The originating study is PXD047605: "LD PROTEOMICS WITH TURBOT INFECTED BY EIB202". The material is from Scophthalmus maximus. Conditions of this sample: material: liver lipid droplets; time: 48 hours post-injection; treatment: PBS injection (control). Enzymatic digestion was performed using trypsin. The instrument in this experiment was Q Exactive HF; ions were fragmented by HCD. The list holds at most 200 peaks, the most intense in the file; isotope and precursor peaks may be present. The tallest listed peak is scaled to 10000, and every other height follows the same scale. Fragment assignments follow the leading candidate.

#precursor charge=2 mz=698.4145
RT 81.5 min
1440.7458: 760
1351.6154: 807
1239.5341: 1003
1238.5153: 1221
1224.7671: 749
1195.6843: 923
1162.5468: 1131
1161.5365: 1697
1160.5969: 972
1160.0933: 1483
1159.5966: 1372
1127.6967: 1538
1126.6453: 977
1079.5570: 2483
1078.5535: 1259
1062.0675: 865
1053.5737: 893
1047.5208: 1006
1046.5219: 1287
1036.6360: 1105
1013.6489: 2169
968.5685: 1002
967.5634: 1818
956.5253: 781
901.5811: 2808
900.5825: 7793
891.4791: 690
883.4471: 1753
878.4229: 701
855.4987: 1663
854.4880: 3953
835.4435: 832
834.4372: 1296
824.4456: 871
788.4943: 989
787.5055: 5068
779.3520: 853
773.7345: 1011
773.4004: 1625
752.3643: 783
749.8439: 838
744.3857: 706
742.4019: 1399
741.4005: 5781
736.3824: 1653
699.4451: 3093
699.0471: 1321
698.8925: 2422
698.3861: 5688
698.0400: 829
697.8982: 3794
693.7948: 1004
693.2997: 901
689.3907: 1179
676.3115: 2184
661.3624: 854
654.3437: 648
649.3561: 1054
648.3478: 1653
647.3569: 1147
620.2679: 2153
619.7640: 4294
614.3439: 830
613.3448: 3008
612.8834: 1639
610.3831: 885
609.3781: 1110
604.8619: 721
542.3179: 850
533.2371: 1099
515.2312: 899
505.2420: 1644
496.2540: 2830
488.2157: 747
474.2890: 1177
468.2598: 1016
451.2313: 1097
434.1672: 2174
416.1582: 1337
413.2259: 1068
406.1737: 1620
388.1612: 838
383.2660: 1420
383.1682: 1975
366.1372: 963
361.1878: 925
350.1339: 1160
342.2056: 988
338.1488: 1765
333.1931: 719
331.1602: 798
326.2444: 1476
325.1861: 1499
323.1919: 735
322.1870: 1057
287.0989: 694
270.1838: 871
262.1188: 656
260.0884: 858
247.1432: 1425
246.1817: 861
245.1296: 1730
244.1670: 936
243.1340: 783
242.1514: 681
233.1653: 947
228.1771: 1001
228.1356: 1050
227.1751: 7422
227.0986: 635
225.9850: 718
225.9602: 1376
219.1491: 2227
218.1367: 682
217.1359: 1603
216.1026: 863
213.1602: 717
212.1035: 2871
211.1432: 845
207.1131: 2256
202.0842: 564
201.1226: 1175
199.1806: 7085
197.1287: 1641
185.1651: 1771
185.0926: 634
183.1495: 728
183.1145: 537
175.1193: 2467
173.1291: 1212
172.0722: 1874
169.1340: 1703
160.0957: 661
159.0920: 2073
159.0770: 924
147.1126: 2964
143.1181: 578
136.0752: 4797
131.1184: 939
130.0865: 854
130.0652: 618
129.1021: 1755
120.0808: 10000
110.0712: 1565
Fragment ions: y1 +K at 147.1126, y2 +V at 246.1817, y4 +DI at 474.2890, y7 +SLL at 787.5055, y8 +I at 900.5825, y9 +I at 1013.6489, y10 +N at 1127.6967, y11 +P at 1224.7671, y11++ at 612.8834, b2 +[Carbamidomethyl]-GG at 172.0722, b4 +PN at 383.1682, b5 +I at 496.2540, y1-H2O at 129.1021, y1-NH3 at 130.0865, b4-NH3 at 366.1372, a5 at 468.2598, y8 13C at 901.5811
What it could be:
  [Carbamidomethyl]-GGPNIISLLDIVK, probability 0.65
  another sequence or form, probability 0.35
Observed mass: 1394.814 Da